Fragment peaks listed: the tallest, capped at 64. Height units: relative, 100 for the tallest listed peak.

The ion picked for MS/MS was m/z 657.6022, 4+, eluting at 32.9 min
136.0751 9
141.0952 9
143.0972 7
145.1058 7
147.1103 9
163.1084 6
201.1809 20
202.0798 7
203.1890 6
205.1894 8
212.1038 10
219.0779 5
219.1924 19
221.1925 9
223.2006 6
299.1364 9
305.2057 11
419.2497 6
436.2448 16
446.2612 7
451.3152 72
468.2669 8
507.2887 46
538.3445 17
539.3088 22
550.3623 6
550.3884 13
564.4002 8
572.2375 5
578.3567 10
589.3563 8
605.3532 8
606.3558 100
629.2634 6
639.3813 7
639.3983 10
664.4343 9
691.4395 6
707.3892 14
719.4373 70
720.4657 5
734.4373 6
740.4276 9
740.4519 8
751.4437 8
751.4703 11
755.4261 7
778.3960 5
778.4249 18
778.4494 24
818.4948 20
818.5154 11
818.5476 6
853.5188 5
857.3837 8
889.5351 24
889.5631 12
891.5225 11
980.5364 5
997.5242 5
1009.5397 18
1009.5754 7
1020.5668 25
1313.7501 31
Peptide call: [+304.2054]-MAVLVAPNSGSEGIDMSNVK[+304.2054]
Confidence: high
Other possibilities: none found
Elemental formula: C98[13C]14H191N29[15N]2O36S2
Mass error: -4.7 ppm
Matched intensity: 46%
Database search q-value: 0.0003
Source protein: Flagellin (TEU_11635, A0A097QWQ2)
Position in protein: 76-95
Taxon: Thermococcus eurythermalis
Precursor neutral mass: 2626.380 Da
Residues whose order the peaks leave open: P7-I14, D15-M16
Assignments: 202.08 -> int(NS); 212.10 -> int(PN); 219.08 -> int(MS); 436.24 -> b1; 451.32 -> y1; 507.29 -> b2; 550.39 -> y2; 578.36 -> a3; 606.36 -> b3; 664.43 -> y3; 691.44 -> a4; 719.44 -> b4; 734.44 -> y4-NH3; 751.47 -> y4; 818.52 -> b5; 889.54 -> b6; 997.52 -> y6

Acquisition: The sample originates from Thermococcus eurythermalis. Quantitative proteomics of the hyperthermophilic, piezophilic archaeon Thermococcus eurythermalis A501 under extreme stresses, here high hydrostatic pressure. Cells grown at 40 MPa (at 85°C and 95°C) were compared with the optimal condition (85°C, pH 7, 2.3% NaCl, 10 MPa), using quadruplicate cultures and 8-plex iTRAQ labelling. The sample: strain: A501; material: cells; medium: Thermococcales rich medium; genome: CP008887-CP008888. Protease used: trypsin. The mass spectrometer used for acquisition was TripleTOF 5600.